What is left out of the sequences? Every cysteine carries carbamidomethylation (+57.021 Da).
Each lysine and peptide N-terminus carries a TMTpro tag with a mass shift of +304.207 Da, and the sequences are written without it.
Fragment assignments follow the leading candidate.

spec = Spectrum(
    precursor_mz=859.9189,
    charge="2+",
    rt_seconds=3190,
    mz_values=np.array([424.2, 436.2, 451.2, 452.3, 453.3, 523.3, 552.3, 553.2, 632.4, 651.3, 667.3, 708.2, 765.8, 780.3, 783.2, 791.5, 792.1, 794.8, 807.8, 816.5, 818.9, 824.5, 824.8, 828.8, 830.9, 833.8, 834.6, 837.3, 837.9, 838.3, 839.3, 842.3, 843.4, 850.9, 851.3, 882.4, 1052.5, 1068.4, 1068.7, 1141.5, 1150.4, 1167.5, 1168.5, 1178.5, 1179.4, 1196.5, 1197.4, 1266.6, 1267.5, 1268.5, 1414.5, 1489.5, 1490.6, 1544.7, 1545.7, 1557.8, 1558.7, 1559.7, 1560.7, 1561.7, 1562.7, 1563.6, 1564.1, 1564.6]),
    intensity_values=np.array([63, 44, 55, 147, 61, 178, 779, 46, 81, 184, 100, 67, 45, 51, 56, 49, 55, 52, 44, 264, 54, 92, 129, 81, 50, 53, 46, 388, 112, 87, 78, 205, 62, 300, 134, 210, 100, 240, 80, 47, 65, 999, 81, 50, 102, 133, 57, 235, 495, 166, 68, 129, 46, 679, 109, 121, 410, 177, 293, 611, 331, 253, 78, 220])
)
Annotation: y4 552.3 | y5 +D 667.3 | y8 +SGA 882.4 | y10 +GE 1068.4 | y11 +Q 1196.5 | y12 +A 1267.5 | b1 +F 452.3 | b2 +A 523.3 | b3 +Q 651.3 | b4 +G 708.2 | b5 +E 837.3 | b8 +SGA 1052.5 | b9 +D 1167.5 | b10 +V 1266.6 | b12 +YD 1544.7 | y3-17 436.2 | y11-18 1178.5 | y11-17 1179.4 | b9-17 1150.4 | a1 424.2 | precursor-18^2 850.9 | y4 M+1 553.2 | b9 M+1 1168.5 | y11 M+1 1197.4 | y12 M+1 1268.5 | b12 M+1 1545.7
Best hit: FAQGESGADVYDR [99%]
Modified residues: only the fixed ones | Formula: C68[13C]7H112N18[15N]2O26 | Calculated mass: 1717.8232 Da | Bonds covered: 9 of 12 | Organism: Streptomyces formicae | Observed mass: 1717.823 Da | Order not shown by the fragments: S6-A8, Y11-D12

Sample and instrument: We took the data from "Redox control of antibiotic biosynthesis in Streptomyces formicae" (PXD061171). The biological source of the sample is Streptomyces formicae. The sample: material: whole-cell biomass; medium: SFM agar; time: 5 days growth. Protease: trypsin. Acquired on Orbitrap Eclipse with CID. Fragment masses are of low resolution, good to about 0.5 m/z.